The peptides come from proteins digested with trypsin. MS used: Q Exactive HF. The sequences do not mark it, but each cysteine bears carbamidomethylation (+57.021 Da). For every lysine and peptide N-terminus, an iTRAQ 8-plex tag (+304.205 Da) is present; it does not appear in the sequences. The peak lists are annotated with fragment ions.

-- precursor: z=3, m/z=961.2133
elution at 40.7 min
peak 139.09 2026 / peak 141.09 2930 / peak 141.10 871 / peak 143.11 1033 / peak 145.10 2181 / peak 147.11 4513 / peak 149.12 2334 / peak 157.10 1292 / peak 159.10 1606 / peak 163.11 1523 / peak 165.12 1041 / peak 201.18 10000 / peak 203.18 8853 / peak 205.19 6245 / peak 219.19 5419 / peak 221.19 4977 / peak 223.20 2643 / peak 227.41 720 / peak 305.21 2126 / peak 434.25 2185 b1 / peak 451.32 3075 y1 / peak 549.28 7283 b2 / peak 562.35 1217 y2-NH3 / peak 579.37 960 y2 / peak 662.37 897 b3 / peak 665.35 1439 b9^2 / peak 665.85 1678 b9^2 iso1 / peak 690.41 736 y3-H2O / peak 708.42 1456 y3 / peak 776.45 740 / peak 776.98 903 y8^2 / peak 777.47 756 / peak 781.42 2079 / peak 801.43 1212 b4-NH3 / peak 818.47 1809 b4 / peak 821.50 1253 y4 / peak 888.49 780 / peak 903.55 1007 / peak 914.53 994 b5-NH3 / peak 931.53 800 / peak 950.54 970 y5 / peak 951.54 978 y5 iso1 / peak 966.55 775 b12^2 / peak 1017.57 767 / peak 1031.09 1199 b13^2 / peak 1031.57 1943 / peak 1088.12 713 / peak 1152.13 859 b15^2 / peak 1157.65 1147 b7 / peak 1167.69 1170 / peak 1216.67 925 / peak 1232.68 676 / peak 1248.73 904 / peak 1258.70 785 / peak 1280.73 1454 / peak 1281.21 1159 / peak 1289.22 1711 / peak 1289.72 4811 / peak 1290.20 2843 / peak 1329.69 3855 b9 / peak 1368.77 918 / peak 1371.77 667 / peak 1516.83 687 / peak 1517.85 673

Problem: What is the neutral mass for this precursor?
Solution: Taking the proton mass 1.00728 off the m/z and then multiplying by 3 gives 2880.618 Da.

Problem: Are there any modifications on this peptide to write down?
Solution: No modification to report.

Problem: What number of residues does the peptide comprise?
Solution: It contains 17 residues.

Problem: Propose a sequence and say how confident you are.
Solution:
1. EDLRLPEGDLGKEIEQK | 99%